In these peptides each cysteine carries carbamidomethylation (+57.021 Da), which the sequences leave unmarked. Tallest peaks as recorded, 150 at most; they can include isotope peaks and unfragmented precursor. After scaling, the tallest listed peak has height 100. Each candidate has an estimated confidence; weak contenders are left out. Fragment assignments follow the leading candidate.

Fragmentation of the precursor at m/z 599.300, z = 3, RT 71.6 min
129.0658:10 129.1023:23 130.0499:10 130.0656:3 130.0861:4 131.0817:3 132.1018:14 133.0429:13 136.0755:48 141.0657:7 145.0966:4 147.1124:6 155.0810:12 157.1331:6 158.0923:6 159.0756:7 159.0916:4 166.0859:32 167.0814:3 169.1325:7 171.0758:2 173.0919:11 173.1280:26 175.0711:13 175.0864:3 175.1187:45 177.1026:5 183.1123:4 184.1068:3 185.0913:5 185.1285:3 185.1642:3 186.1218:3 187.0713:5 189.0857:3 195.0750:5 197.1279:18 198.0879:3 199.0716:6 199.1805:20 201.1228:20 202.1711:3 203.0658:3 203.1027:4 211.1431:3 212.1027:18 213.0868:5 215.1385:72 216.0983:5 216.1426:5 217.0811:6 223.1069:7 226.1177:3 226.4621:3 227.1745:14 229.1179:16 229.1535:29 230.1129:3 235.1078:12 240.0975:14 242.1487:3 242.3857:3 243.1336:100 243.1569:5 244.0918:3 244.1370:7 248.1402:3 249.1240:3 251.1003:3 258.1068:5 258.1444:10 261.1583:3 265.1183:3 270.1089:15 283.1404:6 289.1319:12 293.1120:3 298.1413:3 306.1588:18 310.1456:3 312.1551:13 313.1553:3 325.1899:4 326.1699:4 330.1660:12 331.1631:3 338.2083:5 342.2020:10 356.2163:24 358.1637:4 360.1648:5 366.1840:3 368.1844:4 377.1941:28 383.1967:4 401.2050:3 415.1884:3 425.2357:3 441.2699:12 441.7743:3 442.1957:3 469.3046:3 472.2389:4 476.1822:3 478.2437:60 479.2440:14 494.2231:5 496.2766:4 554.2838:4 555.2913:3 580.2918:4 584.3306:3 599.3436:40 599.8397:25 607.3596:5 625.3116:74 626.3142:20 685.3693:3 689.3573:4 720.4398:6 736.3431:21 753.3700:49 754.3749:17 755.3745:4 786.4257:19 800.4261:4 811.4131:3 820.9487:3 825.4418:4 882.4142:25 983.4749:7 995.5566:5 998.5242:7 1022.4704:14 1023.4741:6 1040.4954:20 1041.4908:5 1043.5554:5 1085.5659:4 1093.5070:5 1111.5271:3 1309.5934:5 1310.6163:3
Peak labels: int. AG (129.0658), int. GT-28 (131.0817), int. GT-18 (141.0657), int. TA-28 (145.0966), int. TA-18 (155.0810), y1-17 (158.0923), int. GT (159.0756), int. TA (173.0919), y1 (175.1187), int. DT-28 (189.0857), int. DT-18 (199.0716), int. IL-28 (199.1805), int. LD-28 (201.1228), int. TAG-18 (212.1027), a2 (215.1385), a2 13C (216.1426), int. DT (217.0811), int. IL (227.1745), int. LD (229.1179), int. TAG (230.1129), int. EQ-18 (240.0975), b2 (243.1336), b2 13C (244.1370), int. FT (249.1240), int. EQ (258.1068), y2-17 (289.1319), y2 (306.1588), int. LDT-18 (312.1551), int. LDT-18 13C (313.1553), int. LDT (330.1660), int. TAGT (331.1631), b3-18 (338.2083), int. ILD (342.2020), b3 (356.2163), y3-17 (360.1648), y6-18(2+) (368.1844), y3 (377.1941), int. LDTA (401.2050), b4 (469.3046), y4 (478.2437), y4 13C (479.2440), b5 (584.3306), y5 (625.3116), y5 13C (626.3142), b6 (685.3693), y6-17 (736.3431), y6 (753.3700), y6 13C (754.3749), y6 13C2 (755.3745), y7 (882.4142), y9-18 (1022.4704), y9-18 13C (1023.4741), y10-18 (1093.5070), y10 (1111.5271), y12-18 (1309.5934)
Proposed sequence: LEILDTAGTEQFTAMR (confident)
Modified residues: none | Elemental formula: C77H126N20O27S | Theoretical neutral mass: 1794.8822 Da | Bonds covered: 12 of 15 | Order taken from the database: L1-E2, A7-T9

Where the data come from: Sampled organism(s): Homo sapiens. The sample: clinical group: rheumatoid arthritis; material: CD14+ monocytes; treatment: tocilizumab; time: 4 months; method: LC-MS/MS Q Exactive. Note that fragmentation was by HCD.